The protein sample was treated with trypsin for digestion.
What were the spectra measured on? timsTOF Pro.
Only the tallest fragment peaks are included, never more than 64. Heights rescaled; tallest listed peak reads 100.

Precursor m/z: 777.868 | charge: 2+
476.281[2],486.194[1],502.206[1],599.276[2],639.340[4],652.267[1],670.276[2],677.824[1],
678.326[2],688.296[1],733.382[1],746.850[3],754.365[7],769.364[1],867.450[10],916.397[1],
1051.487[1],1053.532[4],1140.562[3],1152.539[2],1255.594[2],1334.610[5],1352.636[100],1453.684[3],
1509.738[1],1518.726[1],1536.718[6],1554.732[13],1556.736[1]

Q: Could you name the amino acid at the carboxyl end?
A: Residue: arginine (R).

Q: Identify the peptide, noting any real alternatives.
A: {"TTPDSWLDYSITR": "99%"}

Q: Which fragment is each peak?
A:
m/z 476.281: y4
m/z 639.340: y5
m/z 754.365: y6
m/z 867.450: y7
m/z 1053.532: y8
m/z 1140.562: y9
m/z 1255.594: y10
m/z 1352.636: y11
m/z 1453.684: y12
m/z 502.206: b5
m/z 688.296: b6
m/z 916.397: b8
m/z 1334.610: y11-H2O
m/z 670.276: b6-H2O
m/z 769.364: parent-NH3++
m/z 1554.732: parent
m/z 486.194: internal PDSW
m/z 599.276: internal PDSWL

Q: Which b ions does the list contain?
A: b5, b6 and b8.

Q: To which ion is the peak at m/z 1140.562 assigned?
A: For m/z 1140.562, the assignment is y9: the last 9 residues (SWLDYSITR), charge 1+.

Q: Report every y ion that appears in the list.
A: y4, y5, y6, y7, y8, y9, y10, y11 and y12.

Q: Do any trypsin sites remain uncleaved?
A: Count: 0.